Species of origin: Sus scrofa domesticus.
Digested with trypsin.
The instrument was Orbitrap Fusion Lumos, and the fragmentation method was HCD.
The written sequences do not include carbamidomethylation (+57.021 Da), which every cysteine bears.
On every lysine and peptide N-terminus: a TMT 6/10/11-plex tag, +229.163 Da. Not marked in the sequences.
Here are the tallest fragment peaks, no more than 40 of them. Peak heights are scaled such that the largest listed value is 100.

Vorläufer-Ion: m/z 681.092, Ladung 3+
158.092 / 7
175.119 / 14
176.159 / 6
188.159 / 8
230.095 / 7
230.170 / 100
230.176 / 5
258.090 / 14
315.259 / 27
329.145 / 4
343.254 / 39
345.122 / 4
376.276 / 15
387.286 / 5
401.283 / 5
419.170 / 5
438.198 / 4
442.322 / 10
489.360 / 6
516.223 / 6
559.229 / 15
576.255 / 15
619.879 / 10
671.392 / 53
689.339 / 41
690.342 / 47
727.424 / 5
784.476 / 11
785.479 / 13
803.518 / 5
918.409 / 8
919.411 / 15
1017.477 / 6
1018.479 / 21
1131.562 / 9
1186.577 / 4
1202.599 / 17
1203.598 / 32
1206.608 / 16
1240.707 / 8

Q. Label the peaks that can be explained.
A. 230.170 = cleaved tag, 343.254 = b1, 315.259 = a1, 376.276 = y1, 619.879 = b7++, 1240.707 = y9, 489.360 = y2, 401.283 = b3++, 803.518 = y5, 727.424 = b9++

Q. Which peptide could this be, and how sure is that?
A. ITKPPQDQSVIK (prob. 0.99)
Likely also present: LVGGDIPCSGR (2+), giving 175.119 = y1, 442.322 = b2, 576.255 = y5, 671.392 = b5, 689.339 = y6, 784.476 = b6, 918.409 = y9, 1017.477 = y10